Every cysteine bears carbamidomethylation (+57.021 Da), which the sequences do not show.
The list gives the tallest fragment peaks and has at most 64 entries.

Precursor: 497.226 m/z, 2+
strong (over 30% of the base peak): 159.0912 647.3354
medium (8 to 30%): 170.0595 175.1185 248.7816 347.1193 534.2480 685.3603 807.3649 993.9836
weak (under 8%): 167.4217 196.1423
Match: WCITEER
Estimated probability: 99%
Mods: only the fixed ones
Chemical formula: C42H64N12O14S
Theoretical neutral mass: 992.4386 Da
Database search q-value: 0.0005
Observed mass: 992.437 Da
Residues whose order the peaks leave open: T4-E6
Annotated peaks: 159.09 -> W immonium, 175.12 -> y1+, 347.12 -> b2+, 534.25 -> y4+, 647.34 -> y5+, 807.36 -> y6+

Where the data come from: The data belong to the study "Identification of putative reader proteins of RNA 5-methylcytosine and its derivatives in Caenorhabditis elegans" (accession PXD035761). Species sampled: Caenorhabditis elegans. The sample: material: whole worm lysate, RNA bait pulldown; time: gravid adult; medium: NGM plates with E. coli HB101. Digestion protease: trypsin. Acquisition was done on Q Exactive. The software merged each recognised isotope cluster into one peak at charge 1.